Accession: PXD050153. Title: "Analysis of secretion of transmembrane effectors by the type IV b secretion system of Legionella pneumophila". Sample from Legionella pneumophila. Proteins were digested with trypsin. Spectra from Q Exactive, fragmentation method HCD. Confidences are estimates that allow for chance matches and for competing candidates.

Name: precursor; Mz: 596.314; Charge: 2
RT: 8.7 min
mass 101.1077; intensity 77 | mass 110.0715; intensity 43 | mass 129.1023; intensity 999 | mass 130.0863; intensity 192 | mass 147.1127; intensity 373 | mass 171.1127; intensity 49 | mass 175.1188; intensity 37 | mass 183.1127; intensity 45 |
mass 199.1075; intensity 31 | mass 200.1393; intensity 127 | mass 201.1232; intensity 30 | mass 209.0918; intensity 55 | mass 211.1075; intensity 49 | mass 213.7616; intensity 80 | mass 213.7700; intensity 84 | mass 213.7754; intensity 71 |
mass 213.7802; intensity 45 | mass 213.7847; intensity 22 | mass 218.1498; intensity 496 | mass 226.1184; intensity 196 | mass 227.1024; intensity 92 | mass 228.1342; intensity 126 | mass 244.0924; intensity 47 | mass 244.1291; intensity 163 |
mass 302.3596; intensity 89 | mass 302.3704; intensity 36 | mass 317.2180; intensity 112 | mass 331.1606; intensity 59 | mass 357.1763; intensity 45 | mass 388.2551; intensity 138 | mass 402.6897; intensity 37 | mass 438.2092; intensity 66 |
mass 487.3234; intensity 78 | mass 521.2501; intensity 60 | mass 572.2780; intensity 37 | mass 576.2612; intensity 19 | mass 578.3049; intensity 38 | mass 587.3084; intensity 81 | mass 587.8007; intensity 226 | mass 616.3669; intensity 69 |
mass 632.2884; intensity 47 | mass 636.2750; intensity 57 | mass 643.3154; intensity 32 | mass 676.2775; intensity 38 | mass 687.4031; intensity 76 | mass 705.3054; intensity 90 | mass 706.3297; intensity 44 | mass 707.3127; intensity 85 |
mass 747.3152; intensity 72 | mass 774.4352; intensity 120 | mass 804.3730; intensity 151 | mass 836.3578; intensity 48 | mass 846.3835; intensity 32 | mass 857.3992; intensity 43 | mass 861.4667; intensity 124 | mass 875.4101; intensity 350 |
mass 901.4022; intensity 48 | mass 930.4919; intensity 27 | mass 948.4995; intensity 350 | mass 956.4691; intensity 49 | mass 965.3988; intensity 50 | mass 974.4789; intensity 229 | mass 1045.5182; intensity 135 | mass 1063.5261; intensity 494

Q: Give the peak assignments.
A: a1 (101.1077), y1-H2O (129.1023), y1-NH3 (130.0863), y1 (147.1127), internal VA (171.1127), y2-H2O (200.1393), y2-NH3 (201.1232), y2 (218.1498), b2-H2O (226.1184), b2-NH3 (227.1024), b2 (244.1291), y3 (317.2180), b3 (331.1606), y4 (388.2551), b8 2+ (402.6897), b9 2+ (438.2092), y5 (487.3234), b6 (576.2612), prec-H2O 2+ (587.3084), prec-NH3 2+ (587.8007), y6 (616.3669), y7 (687.4031), b7 (705.3054), y8 (774.4352), b8 (804.3730), b9-H2O (857.3992), y9 (861.4667), b9 (875.4101), y10-H2O (930.4919), y10 (948.4995), b10-H2O (956.4691), b10 (974.4789), b11 (1045.5182), y11 (1063.5261)

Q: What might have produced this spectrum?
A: KDSSSAEVAVAK
Probability: 0.99

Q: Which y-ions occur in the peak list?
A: y1, y2, y3, y4, y5, y6, y7, y8, y9, y10 and y11.